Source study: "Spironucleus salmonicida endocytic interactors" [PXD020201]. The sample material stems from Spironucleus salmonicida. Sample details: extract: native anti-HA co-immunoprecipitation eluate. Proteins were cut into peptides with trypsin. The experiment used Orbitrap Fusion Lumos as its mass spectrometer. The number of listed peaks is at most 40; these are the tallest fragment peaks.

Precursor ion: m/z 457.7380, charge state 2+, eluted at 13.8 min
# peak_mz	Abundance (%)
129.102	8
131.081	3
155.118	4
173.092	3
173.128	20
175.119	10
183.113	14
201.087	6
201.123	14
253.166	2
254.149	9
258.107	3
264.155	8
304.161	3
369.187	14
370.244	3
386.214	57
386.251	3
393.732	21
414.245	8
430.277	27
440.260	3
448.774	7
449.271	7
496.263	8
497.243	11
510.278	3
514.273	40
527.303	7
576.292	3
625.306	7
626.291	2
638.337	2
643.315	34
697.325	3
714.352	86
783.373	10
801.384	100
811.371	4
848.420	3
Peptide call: LSAEQPNR (high)
Modifications: none | Calculated mass: 913.4617 Da | Mass error: -0.3 ppm | Intensity explained: 78% | Cleavages seen: 6 of 7 | From protein: Uncharacterized protein (SS50377_15494, V6LL83) | Residues the ladder does not order: P6-N7
Annotation:
173.09 int AE-CO
173.13 a2
175.12 y1
183.11 b2-H2O
201.09 int AE
201.12 b2
254.15 b3-H2O
258.11 int EQ
369.19 y3-NH3
386.21 y3
496.26 y4-H2O
497.24 y4-NH3
514.27 y4
625.31 y5-H2O
626.29 y5-NH3
643.32 y5
697.33 y6-NH3
714.35 y6
783.37 y7-H2O
801.38 y7